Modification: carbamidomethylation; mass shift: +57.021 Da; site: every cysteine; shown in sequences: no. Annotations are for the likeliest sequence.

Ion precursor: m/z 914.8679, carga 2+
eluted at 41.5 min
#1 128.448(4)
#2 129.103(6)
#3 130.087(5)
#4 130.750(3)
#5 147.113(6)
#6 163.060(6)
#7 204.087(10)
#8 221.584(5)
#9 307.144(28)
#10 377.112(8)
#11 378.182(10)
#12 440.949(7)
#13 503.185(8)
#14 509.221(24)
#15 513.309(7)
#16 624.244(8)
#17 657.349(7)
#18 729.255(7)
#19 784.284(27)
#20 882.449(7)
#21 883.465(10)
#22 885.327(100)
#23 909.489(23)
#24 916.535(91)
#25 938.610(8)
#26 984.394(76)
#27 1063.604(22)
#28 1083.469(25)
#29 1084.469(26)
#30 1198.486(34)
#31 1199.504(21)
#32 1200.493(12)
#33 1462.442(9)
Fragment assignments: y1 +K (147.11); y2 +C (307.14); y3 +A (378.18); y4 +M (509.22); y5 +D (624.24); y6 +C (784.28); y7 +T (885.33); y8 +V (984.39); y9 +V (1083.47); y10 +D (1198.49); b5 (503.19); y1-H2O (129.10); y1-NH3 (130.09); TCD internal (377.11); y9 isotope (1084.47)
What it could be:
1) (carb)-GSSNNQDVVTCDMACK (prob. 99%)
Chemical formula: C68H113N23O30S3; Calculated monoisotopic mass: 1827.7186 Da; Matched intensity: 60%; Protein: Transmembrane protein 214 (TMEM214, Q6NUQ4); Residues: 454-469

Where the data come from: The material is from Homo sapiens. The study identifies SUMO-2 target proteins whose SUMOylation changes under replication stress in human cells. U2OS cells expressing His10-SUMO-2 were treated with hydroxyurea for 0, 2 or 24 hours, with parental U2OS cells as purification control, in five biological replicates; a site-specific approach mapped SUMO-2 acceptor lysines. Conditions of this sample: strain: U2OS; treatment: untreated; time: 0 h; extract: His10-SUMO-2 conjugate purification (denaturing). The peptides result from digestion with trypsin. Fragmentation was done with HCD.